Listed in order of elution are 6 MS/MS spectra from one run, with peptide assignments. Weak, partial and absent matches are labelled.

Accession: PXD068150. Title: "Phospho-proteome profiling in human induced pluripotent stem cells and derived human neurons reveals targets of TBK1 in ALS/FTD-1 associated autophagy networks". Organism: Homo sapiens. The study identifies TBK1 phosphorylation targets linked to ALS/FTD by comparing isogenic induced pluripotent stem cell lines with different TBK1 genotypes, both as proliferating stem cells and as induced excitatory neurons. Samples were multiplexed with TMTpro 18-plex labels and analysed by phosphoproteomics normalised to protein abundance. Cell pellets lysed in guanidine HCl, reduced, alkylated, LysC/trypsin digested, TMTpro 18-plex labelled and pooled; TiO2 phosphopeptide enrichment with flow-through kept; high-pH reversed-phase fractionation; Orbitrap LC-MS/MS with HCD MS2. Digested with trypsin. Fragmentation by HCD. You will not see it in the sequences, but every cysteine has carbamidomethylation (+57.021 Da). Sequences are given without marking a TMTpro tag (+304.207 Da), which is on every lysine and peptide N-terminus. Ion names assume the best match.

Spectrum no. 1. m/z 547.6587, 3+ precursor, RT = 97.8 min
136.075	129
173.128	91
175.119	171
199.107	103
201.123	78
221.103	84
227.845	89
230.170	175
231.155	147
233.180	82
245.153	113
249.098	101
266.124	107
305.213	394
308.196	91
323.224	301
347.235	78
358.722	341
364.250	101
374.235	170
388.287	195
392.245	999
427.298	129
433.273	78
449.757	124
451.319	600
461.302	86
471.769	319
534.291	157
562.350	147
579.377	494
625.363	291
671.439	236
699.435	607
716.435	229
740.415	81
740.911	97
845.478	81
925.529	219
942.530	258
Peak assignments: 451.319 [y1 +K]; 579.377 [y2 +Q]; 716.435 [y3 +H]; 358.722 [y3²⁺]; 845.478 [y4 +E]; 942.530 [y5 +P]; 471.769 [y5²⁺]; 625.363 [y8²⁺ +PPL]; 392.245 [b1 +S]; 699.435 [b4 +PPL]; 925.529 [b6 +PE]; 562.350 [y2-NH3]; 364.250 [a1]; 461.302 [a2]; 671.439 [a4]; 266.124 [int(HQ)]; 308.196 [int(PPL)]; 534.291 [int(PPLPE)]; 305.213 [intact tag]
Candidates: {"SPPLPEHQK": "very strong, 99%"}
Source protein: Chromosome alignment-maintaining phosphoprotein 1 (CHAMP1, Q96JM3)
Observed mass: 1639.954 Da

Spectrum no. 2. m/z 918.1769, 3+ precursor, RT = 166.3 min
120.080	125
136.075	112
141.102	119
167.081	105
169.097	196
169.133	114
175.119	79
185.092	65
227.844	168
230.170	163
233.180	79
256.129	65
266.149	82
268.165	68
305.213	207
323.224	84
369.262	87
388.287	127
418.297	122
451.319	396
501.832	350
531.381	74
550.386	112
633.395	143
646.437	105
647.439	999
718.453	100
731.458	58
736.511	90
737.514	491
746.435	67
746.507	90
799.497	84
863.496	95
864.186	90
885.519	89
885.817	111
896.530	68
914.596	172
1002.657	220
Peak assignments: 451.319 [y1 +K]; 418.297 [b1 +L]; 531.381 [b2 +I]; 718.453 [b7²⁺]; 896.530 [b10²⁺ +PCV]; 863.496 [y5-H3PO4]; 885.519 [parent-H3PO4³⁺]; 305.213 [intact tag]
Candidates: {"LIIEETKPCVPVS(+79.97)M(+15.99)K": "strong, 90%"}
Source protein: Ankyrin-3 (ANK3, Q12955)
Observed mass: 2751.509 Da

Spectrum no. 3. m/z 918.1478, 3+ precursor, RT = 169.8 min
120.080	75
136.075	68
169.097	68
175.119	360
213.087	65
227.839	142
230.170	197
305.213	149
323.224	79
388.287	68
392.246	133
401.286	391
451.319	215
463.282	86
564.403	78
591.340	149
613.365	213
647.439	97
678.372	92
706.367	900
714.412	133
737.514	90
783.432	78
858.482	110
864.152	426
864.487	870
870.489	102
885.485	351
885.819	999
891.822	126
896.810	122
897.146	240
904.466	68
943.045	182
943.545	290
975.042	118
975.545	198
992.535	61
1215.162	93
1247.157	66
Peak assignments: 175.119 [y1 +R]; 401.286 [y3 +LL]; 613.365 [y5 +PD]; 714.412 [y6 +T]; 392.246 [b1 +S]; 463.282 [b2 +A]; 591.340 [b3 +Q]; 706.367 [b4 +D]; 904.466 [b6 +PT]; 783.432 [y7-H3PO4]; 975.042 [y14-H3PO4²⁺]; 678.372 [a4]; 885.485 [parent-H3PO4³⁺]; 896.810 [parent-CH4SO³⁺]; 120.080 [immonium F]; 305.213 [intact tag]; 885.819 [parent-H3PO4³⁺ M+1]; 897.146 [parent-CH4SO³⁺ M+1]; 975.545 [y14-H3PO4²⁺ M+1]
Candidates: {"SAQDPTM(+15.99)LQFKS(+79.97)TPDLLR": "strong, 90%", "SAQDPTM(+15.99)LQFKST(+79.97)PDLLR": "very weak, 10%"}
These differ only in where the modification sits.
Source protein: Cingulin (CGN, Q9P2M7)
Observed mass: 2751.422 Da

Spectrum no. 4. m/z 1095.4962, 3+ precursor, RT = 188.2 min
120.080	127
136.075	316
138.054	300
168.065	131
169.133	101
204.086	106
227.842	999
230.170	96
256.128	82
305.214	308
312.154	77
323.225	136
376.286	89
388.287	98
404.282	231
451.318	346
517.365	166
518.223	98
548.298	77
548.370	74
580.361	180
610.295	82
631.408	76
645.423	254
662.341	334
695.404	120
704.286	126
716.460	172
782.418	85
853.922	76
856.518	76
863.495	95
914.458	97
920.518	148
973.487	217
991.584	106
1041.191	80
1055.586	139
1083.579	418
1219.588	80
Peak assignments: 451.318 [y1 +K]; 580.361 [y2 +E]; 782.418 [y4 +SD]; 404.282 [b1 +V]; 517.365 [b2 +L]; 645.423 [b3 +Q]; 716.460 [b4 +A]; 863.495 [b5 +M(+15.99)]; 920.518 [b6 +G]; 1083.579 [b7 +Y]; 856.518 [b6-CH4SO]; 376.286 [a1]; 1055.586 [a7]; 256.128 [int(PTG)]; 518.223 [int(PTGFD)]; 120.080 [immonium F]; 136.075 [immonium Y]; 305.214 [intact tag]
Candidates: {"VLQAM(+15.99)GYPTGFDADIECM(+15.99)S(+79.97)SDEK": "moderate, 70%", "VLQAM(+15.99)GYPT(+79.97)GFDADIECM(+15.99)SSDEK": "very weak, 15%", "another sequence or form": "very weak, 15%"}
These differ only in where the modification sits.
Source protein: Spermatid perinuclear RNA-binding protein (STRBP, Q96SI9)
Observed mass: 3283.467 Da

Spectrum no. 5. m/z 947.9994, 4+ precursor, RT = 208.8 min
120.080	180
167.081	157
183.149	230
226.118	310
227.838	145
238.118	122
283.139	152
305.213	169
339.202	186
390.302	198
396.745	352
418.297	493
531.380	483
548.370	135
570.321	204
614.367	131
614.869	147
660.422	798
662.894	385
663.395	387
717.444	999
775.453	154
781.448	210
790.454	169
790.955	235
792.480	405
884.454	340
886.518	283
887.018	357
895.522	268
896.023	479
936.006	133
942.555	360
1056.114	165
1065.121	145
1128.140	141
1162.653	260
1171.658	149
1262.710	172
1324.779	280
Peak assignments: 792.480 [y7]; 396.745 [y7²⁺]; 614.367 [y11²⁺]; 1324.779 [y12 +P]; 662.894 [y12²⁺]; 790.454 [y15²⁺ +PAS]; 895.522 [y17²⁺ +PI]; 418.297 [b1 +I]; 531.380 [b2 +L]; 660.422 [b3 +E]; 717.444 [b4 +G]; 942.555 [b6 +PQ]; 775.453 [y7-NH3]; 781.448 [y15-H2O²⁺]; 886.518 [y17-H2O²⁺]; 1056.114 [y20-NH3²⁺]; 390.302 [a1]; 226.118 [int(PQ)]; 283.139 [int(GPQ)]; 339.202 [int(PLQ)]; 305.213 [intact tag]; 614.869 [y11²⁺ M+1]; 663.395 [y12²⁺ M+1]; 790.955 [y15²⁺ M+1]; 887.018 [y17-H2O²⁺ M+1]; 896.023 [y17²⁺ M+1]
Candidates: {"ILEGPQQS(+79.97)LSGS(+79.97)PLQPIPASPPPQIPPGLRPR": "very weak, 35%", "ILEGPQQS(+79.97)LSGSPLQPIPAS(+79.97)PPPQIPPGLRPR": "very weak, 25%", "ILEGPQQS(+79.97)LS(+79.97)GSPLQPIPASPPPQIPPGLRPR": "very weak, 10%", "ILEGPQQSLSGS(+79.97)PLQPIPAS(+79.97)PPPQIPPGLRPR": "very weak, 10%", "another sequence or form": "very weak, 20%"}
These differ only in where the modification sits.
Source protein: DNA-directed RNA polymerase I subunit RPA34 (POLR1G, O15446)
Observed mass: 3787.968 Da

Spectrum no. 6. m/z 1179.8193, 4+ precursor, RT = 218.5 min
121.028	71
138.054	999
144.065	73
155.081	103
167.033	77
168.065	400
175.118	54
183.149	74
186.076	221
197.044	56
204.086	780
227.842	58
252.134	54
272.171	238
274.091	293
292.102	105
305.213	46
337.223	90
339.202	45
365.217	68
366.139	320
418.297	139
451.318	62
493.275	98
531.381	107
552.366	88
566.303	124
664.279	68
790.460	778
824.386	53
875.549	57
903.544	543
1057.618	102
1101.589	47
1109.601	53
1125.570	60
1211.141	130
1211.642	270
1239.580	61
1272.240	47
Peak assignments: 175.118 [y1 +R]; 272.171 [y2 +P]; 664.279 [y5 +PQS(+79.97)]; 418.297 [b1 +L]; 531.381 [b2 +I]; 790.460 [b5 +SGD]; 903.544 [b6 +I]; 1057.618 [b8 +PG]; 566.303 [y5-H3PO4]; 824.386 [y7-H3PO4]; 875.549 [a6]; 252.134 [int(PGP)]; 339.202 [int(PLQ)]; 365.217 [int(IPGP)]; 493.275 [int(PGPLQ)]; 305.213 [intact tag]
Candidates: {"LISGDIPGPLQGSGQDM(+15.99)VSILQLVQNLM(+15.99)HGDEDEEPQS(+79.97)PR": "strong, 90%"}
Source protein: Pyridoxal-dependent decarboxylase domain-containing protein 1 (PDXDC1, Q6P996)
Observed mass: 4715.248 Da